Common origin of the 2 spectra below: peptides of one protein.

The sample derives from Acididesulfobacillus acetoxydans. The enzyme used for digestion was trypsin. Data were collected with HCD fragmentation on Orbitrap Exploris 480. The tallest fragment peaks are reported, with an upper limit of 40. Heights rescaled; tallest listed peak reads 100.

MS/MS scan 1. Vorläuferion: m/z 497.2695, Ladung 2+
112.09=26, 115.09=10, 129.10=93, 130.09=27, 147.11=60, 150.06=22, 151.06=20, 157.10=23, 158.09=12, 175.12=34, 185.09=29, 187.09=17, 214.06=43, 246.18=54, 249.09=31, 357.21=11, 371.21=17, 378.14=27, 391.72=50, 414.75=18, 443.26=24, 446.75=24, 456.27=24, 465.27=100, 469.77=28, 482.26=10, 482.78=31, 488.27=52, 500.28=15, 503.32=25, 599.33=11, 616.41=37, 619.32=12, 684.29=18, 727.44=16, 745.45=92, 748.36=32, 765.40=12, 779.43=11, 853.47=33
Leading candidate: TM[+15.9949]EIKEVK
Confidence: very high, 99%
Explained peaks: precursor-CH4SO^2 = 465.27; y1-H2O = 129.10; y6 = 745.45; y1 = 147.11; y2 = 246.18; precursor-H2O^2 = 488.27; y5 = 616.41; b6 = 748.36; b2 = 249.09; b2-CH4SO = 185.09; b3 = 378.14; y1-NH3 = 130.09; y4 = 503.32; y7^2 = 446.75; y7-CH4SO^2 = 414.75; y6-H2O = 727.44; int(EIKE) = 500.28; b5 = 619.32; y3-H2O = 357.21

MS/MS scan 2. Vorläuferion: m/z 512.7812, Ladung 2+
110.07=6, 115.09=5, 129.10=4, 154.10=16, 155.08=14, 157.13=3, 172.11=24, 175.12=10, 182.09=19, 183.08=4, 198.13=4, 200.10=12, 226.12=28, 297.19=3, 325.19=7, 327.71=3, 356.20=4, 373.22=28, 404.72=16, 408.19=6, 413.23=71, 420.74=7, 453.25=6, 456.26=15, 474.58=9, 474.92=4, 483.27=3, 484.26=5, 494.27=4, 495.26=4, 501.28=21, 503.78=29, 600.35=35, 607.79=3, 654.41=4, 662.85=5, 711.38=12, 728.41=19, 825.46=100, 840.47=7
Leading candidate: QAPQVQPTR
Confidence: very high, 99%
Explained peaks: y7 = 825.46; y7^2 = 413.23; y5 = 600.35; precursor-H2O^2 = 503.78; y3 = 373.22; int(PQ) = 226.12; a2 = 172.11; y4 = 501.28; b2-H2O = 182.09; y6 = 728.41; y7-NH3^2 = 404.72; y6-NH3 = 711.38; b2 = 200.10; y1 = 175.12; int(PQV) = 325.19; b4-NH3 = 408.19; int(PQVQ) = 453.25; y4-NH3 = 484.26; y3-NH3 = 356.20; b2-NH3 = 183.08; int(PQ-CO) = 198.13; y4-H2O = 483.27

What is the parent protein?
Translation initiation factor IF-3 (infC, A0A8S0XAJ7).

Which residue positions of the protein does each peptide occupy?
TMEIKEVK (67-74), QAPQVQPTR (177-185).

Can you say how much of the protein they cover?
9%, that is 17 of 188 residues.